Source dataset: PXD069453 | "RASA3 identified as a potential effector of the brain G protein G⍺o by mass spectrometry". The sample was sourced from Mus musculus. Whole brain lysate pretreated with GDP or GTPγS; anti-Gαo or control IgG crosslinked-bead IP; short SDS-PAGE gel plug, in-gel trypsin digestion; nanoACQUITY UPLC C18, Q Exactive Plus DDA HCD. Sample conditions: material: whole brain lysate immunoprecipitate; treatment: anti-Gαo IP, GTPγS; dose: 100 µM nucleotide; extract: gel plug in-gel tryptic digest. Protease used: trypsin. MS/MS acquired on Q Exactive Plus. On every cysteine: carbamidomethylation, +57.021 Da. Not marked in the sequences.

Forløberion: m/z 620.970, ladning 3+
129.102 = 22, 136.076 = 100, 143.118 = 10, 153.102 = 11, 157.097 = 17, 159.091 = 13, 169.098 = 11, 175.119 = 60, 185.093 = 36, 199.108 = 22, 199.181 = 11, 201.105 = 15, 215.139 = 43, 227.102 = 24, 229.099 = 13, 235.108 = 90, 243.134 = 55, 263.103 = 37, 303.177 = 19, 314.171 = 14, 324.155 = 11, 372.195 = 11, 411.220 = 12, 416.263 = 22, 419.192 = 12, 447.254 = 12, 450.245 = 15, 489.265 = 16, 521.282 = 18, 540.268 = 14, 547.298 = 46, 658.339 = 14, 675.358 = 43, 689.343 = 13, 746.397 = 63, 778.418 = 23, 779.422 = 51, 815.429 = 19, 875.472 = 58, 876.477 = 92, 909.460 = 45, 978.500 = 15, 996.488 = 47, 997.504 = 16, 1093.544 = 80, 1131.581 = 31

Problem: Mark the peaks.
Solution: y1 (175.119), y2 (303.177), y3 (416.263), y4 (547.298), y5 (675.358), y6 (746.397), y7 (909.460), y8 (996.488), y9 (1093.544), b2 (243.134), b3 (314.171), b4 (411.220), b5 (540.268), y5-17 (658.339), a2 (215.139), int(PS-28) (157.097), int(AP) (169.098), int(PS) (185.093), int(PE-28) (199.108), int(PM-28) (201.105), int(PE) (227.102), int(PM) (229.099), int(YA) (235.108), int(PEP) (324.155), int(PSYA) (419.192), imm(Y) (136.076)

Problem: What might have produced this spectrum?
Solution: LEAPEPMPSYAQMLQR
Estimated confidence: confident
Likely interfering peptide: DFTPSGIAGAFR (2+, m/z 619.81): b2 (263.103), y4 (450.245), y5 (521.282), y8 (778.418), y9 (875.472)